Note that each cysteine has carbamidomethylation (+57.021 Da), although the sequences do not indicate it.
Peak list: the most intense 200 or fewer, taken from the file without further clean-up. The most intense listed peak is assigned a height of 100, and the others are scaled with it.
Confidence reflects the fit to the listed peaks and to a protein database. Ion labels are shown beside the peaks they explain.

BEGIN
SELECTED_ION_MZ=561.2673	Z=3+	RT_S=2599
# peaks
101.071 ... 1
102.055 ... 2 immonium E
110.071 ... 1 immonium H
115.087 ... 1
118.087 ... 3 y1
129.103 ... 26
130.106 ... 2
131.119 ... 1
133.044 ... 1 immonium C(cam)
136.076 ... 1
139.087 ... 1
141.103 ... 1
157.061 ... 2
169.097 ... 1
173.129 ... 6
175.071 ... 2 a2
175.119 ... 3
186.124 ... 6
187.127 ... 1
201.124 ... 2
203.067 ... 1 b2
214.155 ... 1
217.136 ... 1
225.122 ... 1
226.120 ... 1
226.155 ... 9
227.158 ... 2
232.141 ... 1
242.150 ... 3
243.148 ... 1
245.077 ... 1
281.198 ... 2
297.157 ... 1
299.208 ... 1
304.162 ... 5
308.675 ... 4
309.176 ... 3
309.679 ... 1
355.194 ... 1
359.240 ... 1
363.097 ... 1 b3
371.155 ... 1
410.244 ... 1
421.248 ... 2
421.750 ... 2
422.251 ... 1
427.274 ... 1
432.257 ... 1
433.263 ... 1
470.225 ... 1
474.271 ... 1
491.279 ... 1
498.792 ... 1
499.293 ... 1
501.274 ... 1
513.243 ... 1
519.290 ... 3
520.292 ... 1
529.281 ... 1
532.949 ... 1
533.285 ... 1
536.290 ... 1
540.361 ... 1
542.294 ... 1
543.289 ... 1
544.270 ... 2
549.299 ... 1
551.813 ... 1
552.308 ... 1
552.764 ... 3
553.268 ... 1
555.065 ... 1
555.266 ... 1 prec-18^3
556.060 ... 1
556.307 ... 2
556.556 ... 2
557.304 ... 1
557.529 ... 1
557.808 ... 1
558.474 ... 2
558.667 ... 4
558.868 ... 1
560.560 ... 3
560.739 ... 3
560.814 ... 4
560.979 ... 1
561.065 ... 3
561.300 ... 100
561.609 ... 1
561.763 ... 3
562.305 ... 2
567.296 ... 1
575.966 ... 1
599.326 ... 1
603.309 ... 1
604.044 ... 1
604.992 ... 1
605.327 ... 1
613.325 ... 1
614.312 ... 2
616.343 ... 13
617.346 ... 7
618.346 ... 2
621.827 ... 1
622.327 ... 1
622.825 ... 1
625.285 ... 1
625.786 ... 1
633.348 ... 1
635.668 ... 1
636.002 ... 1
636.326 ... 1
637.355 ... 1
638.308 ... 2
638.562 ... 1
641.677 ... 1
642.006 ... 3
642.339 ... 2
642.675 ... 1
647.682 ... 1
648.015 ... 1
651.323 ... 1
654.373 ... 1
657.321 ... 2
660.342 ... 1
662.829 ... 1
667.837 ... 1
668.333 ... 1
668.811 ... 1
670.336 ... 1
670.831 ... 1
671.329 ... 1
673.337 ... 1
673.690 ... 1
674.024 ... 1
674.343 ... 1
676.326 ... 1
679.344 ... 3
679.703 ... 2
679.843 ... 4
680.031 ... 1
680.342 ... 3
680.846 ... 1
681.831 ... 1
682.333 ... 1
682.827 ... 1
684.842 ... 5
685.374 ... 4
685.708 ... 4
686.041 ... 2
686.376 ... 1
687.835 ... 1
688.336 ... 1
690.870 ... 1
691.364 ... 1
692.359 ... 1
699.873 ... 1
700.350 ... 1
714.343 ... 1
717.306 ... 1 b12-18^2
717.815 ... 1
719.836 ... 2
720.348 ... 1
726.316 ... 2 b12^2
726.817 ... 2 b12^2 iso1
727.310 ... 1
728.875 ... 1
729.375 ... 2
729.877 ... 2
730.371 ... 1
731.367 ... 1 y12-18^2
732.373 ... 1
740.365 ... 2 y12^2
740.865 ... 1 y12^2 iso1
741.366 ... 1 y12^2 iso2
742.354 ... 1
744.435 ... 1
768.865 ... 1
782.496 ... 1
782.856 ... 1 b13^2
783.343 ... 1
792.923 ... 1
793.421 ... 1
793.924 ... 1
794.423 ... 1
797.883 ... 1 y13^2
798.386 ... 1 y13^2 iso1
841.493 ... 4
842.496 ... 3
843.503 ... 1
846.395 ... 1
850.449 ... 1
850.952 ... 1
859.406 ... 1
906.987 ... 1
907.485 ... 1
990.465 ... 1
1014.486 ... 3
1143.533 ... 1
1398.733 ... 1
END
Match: SDCVIHTHKEEDLV
Reliability: strong, 90%
Competing matches: none in contention
Elemental formula: C70H112N20O26S
Measured neutral mass: 1680.780 Da
Residues the ladder does not order: V4-D12

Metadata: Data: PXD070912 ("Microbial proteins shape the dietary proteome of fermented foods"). Metaproteomic survey of 17 fermented foods, each analysed in triplicate, to measure how much microbial protein contributes to the food proteome. This subset holds three tempeh runs. Digestion was done with trypsin. Mass spectrometer: Orbitrap Exploris 480. Fragmentation method: HCD.